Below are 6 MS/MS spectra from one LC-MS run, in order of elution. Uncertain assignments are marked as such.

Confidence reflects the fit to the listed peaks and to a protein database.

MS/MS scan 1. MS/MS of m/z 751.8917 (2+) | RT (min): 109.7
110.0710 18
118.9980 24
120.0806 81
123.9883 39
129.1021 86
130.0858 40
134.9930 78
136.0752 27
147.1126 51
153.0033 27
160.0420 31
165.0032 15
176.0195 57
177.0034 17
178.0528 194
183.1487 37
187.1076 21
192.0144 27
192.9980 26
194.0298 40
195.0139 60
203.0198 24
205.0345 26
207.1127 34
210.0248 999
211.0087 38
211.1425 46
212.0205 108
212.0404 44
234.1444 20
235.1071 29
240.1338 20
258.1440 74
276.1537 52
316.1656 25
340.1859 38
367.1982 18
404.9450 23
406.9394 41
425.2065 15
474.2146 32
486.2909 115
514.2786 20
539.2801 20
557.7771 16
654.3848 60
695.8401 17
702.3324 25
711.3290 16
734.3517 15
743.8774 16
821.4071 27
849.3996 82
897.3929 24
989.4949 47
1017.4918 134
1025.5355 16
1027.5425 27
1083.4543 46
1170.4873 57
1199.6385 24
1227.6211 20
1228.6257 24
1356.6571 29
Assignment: CRVNSAAFPAPIEK
Confidence in the match: 85%
Other contenders: n/a
Explained intensity: 30%
Observed mass: 1501.769 Da
Order not shown by the fragments: C1-A7, P9-A10
Peak assignments:
1017.4918: b10
486.2909: y4
129.1021: y1-H2O
849.3996: b8
120.0806: immonium F
258.1440: y2-H2O
654.3848: y6
276.1537: y2
147.1126: y1
989.4949: a10
130.0858: y1-NH3
340.1859: int PIE
1356.6571: b13
821.4071: a8
702.3324: b7
316.1656: int AFP
1199.6385: a12
1228.6257: b12 13C
1227.6211: b12
557.7771: b11 2+
425.2065: b8 2+

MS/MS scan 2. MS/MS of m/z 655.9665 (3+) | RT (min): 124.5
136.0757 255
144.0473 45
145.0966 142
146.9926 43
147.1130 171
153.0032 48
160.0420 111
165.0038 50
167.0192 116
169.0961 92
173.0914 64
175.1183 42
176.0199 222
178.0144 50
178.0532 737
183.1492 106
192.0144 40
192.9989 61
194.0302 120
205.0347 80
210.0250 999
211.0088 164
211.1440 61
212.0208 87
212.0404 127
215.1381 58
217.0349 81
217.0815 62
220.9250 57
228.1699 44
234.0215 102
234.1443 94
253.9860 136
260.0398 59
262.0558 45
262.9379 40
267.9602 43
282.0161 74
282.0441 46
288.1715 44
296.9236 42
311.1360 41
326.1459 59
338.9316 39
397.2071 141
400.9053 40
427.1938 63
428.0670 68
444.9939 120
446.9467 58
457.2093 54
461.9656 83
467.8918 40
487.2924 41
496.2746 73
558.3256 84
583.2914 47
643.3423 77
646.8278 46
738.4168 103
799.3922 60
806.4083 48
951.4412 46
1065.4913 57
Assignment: N(+0.98)TQPIMNTN(+0.98)GSYFVYSK
Confidence in the match: 45%
Other contenders: NTQPIMN(+0.98)TN(+0.98)GSYFVYSK, probability 40%
These differ only in where the modification sits.
Observed mass: 1964.878 Da
Peak assignments (best match):
136.0757: immonium Y
147.1130: y1
397.2071: y3
234.1443: y2
643.3423: y5
496.2746: y4
217.0815: b2
1065.4913: y9
806.4083: y6

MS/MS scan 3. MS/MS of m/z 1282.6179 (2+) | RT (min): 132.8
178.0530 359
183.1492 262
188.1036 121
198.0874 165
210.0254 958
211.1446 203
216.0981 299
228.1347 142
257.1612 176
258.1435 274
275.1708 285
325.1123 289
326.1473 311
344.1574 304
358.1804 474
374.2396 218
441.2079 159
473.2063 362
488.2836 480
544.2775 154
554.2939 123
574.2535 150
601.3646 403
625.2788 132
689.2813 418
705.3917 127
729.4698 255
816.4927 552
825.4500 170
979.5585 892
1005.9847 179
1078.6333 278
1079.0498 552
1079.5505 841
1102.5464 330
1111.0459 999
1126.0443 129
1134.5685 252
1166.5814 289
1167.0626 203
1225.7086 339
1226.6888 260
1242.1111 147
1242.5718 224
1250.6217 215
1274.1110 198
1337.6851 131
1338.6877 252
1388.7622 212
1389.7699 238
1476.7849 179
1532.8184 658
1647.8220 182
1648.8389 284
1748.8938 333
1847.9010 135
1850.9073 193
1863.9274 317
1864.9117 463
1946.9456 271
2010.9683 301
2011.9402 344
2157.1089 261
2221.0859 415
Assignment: NTQPIM(+15.99)N(+0.98)TN(+0.98)GSYFVYSKLNVQK
Confidence in the match: 99%
Other contenders: n/a
Explained intensity: 73%
Observed mass: 2563.221 Da
Order not shown by the fragments: N1-T2, G10-S11, Q21-K22
Peak assignments:
1111.0459: y19 2+
979.5585: y8
1079.5505: y19-CH4SO 2+ 13C
1532.8184: y13
816.4927: y7
1079.0498: y19-CH4SO 2+
488.2836: y4
358.1804: int PIM(+15.99)
689.2813: int PIM(+15.99)N(+0.98)TN(+0.98)
2221.0859: y19
601.3646: y5
473.2063: int PIM(+15.99)N(+0.98)
1225.7086: y10
1748.8938: y15
1102.5464: y19-NH3 2+
1863.9274: y16
326.1473: b3-H2O
344.1574: b3
2010.9683: y17
216.0981: b2
1166.5814: y20-NH3 2+
275.1708: y2
1648.8389: y14 13C
1078.6333: y9
258.1435: y2-NH3
1946.9456: y17-CH4SO
183.1492: int PI-CO
729.4698: y6
1389.7699: y11 13C
374.2396: y3
1250.6217: prec-CH4SO 2+
1388.7622: y11
211.1446: int PI
1274.1110: prec-NH3 2+
1647.8220: y14
1005.9847: y17 2+
257.1612: y2-H2O
198.0874: b2-H2O
441.2079: b4
574.2535: int PIM(+15.99)N(+0.98)T
228.1347: int LN
554.2939: b5
188.1036: a2

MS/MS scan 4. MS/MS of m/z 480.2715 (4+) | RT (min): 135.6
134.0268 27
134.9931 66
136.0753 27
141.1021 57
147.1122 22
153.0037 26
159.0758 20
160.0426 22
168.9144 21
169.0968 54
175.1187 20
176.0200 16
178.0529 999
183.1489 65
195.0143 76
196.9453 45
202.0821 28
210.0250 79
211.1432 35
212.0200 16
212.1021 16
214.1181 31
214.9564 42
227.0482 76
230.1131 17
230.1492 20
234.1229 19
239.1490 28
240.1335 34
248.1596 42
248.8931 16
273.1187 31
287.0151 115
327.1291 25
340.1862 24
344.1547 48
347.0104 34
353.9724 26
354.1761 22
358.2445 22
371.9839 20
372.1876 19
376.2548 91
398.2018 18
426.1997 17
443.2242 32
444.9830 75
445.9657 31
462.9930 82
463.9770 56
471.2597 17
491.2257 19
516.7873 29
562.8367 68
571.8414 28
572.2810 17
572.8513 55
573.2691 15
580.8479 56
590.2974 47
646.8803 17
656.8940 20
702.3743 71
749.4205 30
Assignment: VNSAAFPAP(+15.99)IEKTISKTK
Confidence in the match: 20%
Other contenders: VNSAAFP(+15.99)APIEKTISKTK, probability 15%
These differ only in where the modification sits.
Observed mass: 1917.057 Da
Peak assignments (best match):
376.2548: y3
580.8479: y10 2+
590.2974: b6
248.1596: y2
443.2242: b5
214.1181: b2
571.8414: y10-H2O 2+
147.1122: y1
354.1761: b4-H2O
358.2445: y3-H2O
230.1492: y2-H2O
372.1876: b4
426.1997: b5-NH3
572.2810: b6-H2O
573.2691: b6-NH3

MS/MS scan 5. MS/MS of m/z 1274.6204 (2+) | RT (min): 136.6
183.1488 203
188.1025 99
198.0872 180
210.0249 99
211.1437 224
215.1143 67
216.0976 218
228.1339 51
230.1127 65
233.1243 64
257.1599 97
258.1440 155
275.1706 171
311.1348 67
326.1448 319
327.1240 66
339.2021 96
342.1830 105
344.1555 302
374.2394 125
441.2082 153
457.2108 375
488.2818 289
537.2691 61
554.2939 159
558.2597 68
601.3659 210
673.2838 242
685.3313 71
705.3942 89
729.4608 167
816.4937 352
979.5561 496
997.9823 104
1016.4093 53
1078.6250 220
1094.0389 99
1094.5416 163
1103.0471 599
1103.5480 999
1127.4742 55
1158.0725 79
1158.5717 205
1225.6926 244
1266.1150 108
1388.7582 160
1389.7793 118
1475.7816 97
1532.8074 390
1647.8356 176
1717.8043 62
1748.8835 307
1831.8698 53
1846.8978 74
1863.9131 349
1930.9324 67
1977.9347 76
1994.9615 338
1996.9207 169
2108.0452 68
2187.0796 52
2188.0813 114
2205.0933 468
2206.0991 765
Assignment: NTQPIMN(+0.98)TN(+0.98)GSYFVYSKLNVQK
Confidence in the match: 98%
Other contenders: n/a
Explained intensity: 92%
Observed mass: 2547.226 Da
Order not shown by the fragments: N1-T2, Q21-K22
Peak assignments:
1103.5480: y19 2+ 13C
2206.0991: y19 13C
1103.0471: y19 2+
979.5561: y8
2205.0933: y19
1532.8074: y13
457.2108: int PIMN(+0.98)
816.4937: y7
1863.9131: y16
1994.9615: y17
326.1448: b3-H2O
1748.8835: y15
344.1555: b3
488.2818: y4
1225.6926: y10
673.2838: int PIMN(+0.98)TN(+0.98)
211.1437: int PI
1078.6250: y9
216.0976: b2
601.3659: y5
1158.5717: y20-NH3 2+
183.1488: int PI-CO
198.0872: b2-H2O
1647.8356: y14
275.1706: y2
729.4608: y6
1094.5416: y19-NH3 2+
1388.7582: y11
554.2939: b5
258.1440: y2-NH3
441.2082: b4
374.2394: y3
2188.0813: y19-H2O 13C
1266.1150: prec-NH3 2+
342.1830: int PIM
997.9823: y17 2+
1094.0389: y19-H2O 2+
188.1025: a2
1475.7816: y12
257.1599: y2-H2O
339.2021: int QPI
1158.0725: y20-H2O 2+
1977.9347: y17-NH3
1846.8978: y16-NH3
685.3313: b6
2108.0452: y18
558.2597: int PIMN(+0.98)T
230.1127: int TQ
537.2691: b5-NH3
2187.0796: y19-H2O
228.1339: int LN

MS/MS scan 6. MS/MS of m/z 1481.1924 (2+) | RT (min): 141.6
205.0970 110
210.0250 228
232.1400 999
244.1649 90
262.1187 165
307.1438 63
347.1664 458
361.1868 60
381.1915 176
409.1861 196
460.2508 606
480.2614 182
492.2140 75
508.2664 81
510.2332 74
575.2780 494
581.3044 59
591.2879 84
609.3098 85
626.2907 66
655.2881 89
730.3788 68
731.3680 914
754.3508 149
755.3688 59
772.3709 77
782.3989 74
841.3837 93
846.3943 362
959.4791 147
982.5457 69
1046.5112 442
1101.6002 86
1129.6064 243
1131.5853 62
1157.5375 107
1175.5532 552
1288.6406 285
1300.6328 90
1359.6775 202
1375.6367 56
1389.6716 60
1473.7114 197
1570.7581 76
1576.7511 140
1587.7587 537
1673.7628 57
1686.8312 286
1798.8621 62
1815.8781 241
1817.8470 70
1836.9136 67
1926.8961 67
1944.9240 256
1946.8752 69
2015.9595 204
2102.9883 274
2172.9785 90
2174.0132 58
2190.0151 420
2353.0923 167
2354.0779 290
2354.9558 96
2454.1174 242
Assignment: GFGFVTYSSAEEVNNAIESLDGVDLN(+0.98)GR
Confidence in the match: 99%
Other contenders: n/a
Explained intensity: 81%
Observed mass: 2960.370 Da
Order not shown by the fragments: G1-F2, G22-V23, G27-R28
Peak assignments:
232.1400: y2
731.3680: y7
460.2508: y4
1175.5532: y11
1587.7587: y15
575.2780: y5
347.1664: y3
1046.5112: y10
2190.0151: y21
846.3943: y8
2354.0779: y22 13C
1686.8312: y16
1288.6406: y12
2102.9883: y20
1944.9240: y18
2454.1174: y23
1815.8781: y17
2015.9595: y19
1359.6775: y13
1473.7114: y14
409.1861: b4
381.1915: a4
2353.0923: y22
262.1187: b3
754.3508: b7-H2O
959.4791: y9
205.0970: b2
1157.5375: y11-H2O
841.3837: b8-H2O
2172.9785: y21-NH3
609.3098: b6
591.2879: b6-H2O
772.3709: b7
1926.8961: y18-H2O
1798.8621: y17-NH3
581.3044: a6
1673.7628: b16

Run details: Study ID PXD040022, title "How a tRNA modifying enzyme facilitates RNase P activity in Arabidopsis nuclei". This one is from Nicotiana benthamiana. The study examines protein partners of Arabidopsis nuclear RNase P and RNase Z, focusing on the tRNA methyltransferase TRM1A. Tagged Arabidopsis TRM1A (CFP-HA) was transiently expressed in Nicotiana benthamiana leaves, alone or together with FLAG-tagged nuclear RNase Z (TRZ3), and co-purifying proteins were identified by immunoprecipitation and mass spectrometry in triplicate. Transient expression in N. benthamiana leaves; anti-HA and/or anti-FLAG immunoprecipitation; eluted proteins trypsin digested; nanoLC-ESI-MS/MS on Q Exactive Plus. Sample conditions: material: leaves; extract: immunoprecipitation. Proteins were proteolysed with trypsin.